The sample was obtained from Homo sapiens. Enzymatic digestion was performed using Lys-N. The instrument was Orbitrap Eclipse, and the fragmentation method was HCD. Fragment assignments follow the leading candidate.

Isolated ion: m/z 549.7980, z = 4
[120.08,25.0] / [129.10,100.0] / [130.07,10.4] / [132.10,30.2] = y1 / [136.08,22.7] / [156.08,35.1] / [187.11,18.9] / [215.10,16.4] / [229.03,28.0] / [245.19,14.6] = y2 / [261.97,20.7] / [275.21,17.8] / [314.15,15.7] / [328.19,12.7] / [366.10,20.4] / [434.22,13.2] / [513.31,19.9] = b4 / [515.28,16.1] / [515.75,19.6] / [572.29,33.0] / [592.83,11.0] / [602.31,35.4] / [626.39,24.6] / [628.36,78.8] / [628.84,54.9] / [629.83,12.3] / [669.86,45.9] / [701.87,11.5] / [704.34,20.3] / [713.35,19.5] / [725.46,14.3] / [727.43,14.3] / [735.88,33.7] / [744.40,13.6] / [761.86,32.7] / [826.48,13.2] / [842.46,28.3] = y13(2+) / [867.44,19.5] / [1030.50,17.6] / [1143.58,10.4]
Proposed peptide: KDLRM[+15.9949]LRKEHQQ[+0.9840]ELEIL
Posterior probability: 0.25
Runners-up: KDLRM[+15.9949]LRKEHQ[+0.9840]QELEIL (confidence 0.25); anything else (confidence 0.50)
Localization is not certain.